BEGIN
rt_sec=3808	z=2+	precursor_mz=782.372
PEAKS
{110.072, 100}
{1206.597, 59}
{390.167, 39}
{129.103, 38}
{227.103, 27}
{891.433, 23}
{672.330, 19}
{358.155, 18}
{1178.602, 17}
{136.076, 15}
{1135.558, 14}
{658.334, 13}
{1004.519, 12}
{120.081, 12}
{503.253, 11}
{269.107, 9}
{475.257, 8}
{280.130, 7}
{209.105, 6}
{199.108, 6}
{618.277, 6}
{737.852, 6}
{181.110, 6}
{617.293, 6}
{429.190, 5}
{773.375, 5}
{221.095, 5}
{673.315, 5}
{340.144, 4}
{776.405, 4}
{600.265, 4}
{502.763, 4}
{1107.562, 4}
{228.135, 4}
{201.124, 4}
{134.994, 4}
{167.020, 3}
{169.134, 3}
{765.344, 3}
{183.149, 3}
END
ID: GYSNRVVDLMAHMA, very strong, 99%
Calculated mass: 1562.7334 Da
Share of listed intensity explained: 64%
Protein's organism: Homo sapiens
Observed mass: 1562.729 Da
Peak assignments: 110.072 (immonium H), 136.076 (immonium Y), 181.110 (int. AH-CO), 209.105 (int. AH), 221.095 (b2), 269.107 (int. HM), 280.130 (a3), 340.144 (y3-H2O), 358.155 (y3), 429.190 (y4), 502.763 (b9++), 672.330 (b12++), 673.315 (y6), 737.852 (b13++), 773.375 (prec-H2O++), 776.405 (b7), 891.433 (b8), 1004.519 (b9), 1107.562 (a10), 1135.558 (b10), 1178.602 (a11), 1206.597 (b11)

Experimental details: Species in the dataset: Escherichia coli and Homo sapiens. The sample: strain: A549; material: cells. The peptides under study were measured in the absence of a protease digestion step. MS instrument: Orbitrap Exploris 480 | fragmentation: HCD.